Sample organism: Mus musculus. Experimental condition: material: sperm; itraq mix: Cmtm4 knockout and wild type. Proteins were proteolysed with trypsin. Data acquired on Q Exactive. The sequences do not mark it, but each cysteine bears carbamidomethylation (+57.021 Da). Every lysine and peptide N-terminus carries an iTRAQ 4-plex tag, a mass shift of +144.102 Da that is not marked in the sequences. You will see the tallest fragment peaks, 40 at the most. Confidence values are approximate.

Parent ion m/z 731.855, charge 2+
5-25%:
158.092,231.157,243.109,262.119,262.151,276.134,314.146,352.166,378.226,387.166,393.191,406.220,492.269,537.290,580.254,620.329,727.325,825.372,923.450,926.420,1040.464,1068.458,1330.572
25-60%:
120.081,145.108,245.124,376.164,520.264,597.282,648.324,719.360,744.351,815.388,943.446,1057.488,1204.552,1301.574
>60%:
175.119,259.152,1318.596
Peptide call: NFNQAFGFMSR
Estimated confidence: very high
Other contenders: none found
Formula: C63[13C]3H95N18[15N]O17S | Matched intensity: 83% | Backbone bonds with an ion: 10 of 10 | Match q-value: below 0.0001 | Species: Mus musculus
Peak identities: 120.08: Imm-F, 145.11: intact tag, 158.09: y(1)-NH3+, 175.12: y(1)+, 231.16: a(1)+, 243.11: internal-NQ, 245.12: y(2)-NH3+, 259.15: b(1)+, 262.12: internal-FN, 262.15: y(2)+, 276.13: internal-AFG, 314.15: internal-NQA, 352.17: internal-FGF, 376.16: y(3)-NH3+, 378.23: a(2)+, 393.19: y(3)+, 406.22: b(2)+, 492.27: a(3)+, 520.26: b(3)+, 580.25: y(5)-NH3+, 597.28: y(5)+, 620.33: a(4)+, 648.32: b(4)+, 719.36: b(5)+, 727.33: y(6)-NH3+, 744.35: y(6)+, 815.39: y(7)+, 923.45: b(7)+, 926.42: y(8)-NH3+, 943.45: y(8)+, 1040.46: y(9)-NH3+, 1057.49: y(9)+, 1204.55: y(10)+